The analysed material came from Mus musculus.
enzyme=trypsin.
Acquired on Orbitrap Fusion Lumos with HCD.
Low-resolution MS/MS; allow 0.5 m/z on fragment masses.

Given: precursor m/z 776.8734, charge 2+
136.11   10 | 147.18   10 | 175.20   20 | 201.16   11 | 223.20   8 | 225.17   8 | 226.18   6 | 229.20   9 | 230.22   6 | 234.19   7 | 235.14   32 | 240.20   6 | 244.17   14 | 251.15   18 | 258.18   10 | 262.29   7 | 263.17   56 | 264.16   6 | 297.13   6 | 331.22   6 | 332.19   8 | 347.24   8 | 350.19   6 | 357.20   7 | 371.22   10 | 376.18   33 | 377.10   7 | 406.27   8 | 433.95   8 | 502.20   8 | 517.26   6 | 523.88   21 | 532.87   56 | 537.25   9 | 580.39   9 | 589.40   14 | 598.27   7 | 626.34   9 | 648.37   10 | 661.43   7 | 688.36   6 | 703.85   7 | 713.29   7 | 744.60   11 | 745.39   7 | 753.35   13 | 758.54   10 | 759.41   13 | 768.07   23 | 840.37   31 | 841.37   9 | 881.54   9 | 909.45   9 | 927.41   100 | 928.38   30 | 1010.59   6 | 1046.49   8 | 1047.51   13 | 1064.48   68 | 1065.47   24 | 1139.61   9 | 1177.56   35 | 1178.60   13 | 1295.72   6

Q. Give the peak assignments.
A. 175.20 is y1; 537.25 is y4; 753.35 is y6; 840.37 is y7; 927.41 is y8; 1064.48 is y9; 532.87 is y9++; 1177.56 is y10; 589.40 is y10++; 263.17 is b2; 376.18 is b3; 626.34 is b5; 713.29 is b6; 648.37 is y5-H2O; 909.45 is y8-H2O; 1046.49 is y9-H2O; 1047.51 is y9-NH3; 523.88 is y9-H2O++; 580.39 is y10-H2O++; 235.14 is a2; 598.27 is a5; 768.07 is precursor-H2O++; 136.11 is immonium Y; 377.10 is b3 13C; 841.37 is y7 13C; 928.38 is y8 13C; 1065.47 is y9 13C; 1178.60 is y10 13C

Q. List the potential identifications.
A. DFILHSSSEYAQR
Confidence: 99%
Close rivals: none close

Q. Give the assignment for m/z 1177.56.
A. m/z 1177.56 = y10; the last 10 residues (LHSSSEYAQR), charge 1+.

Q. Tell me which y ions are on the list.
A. y1, y4, y6, y7, y8, y9 and y10.

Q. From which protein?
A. Immunoglobulin superfamily member 3 (Igsf3, Q6ZQA6), residues 201 to 213.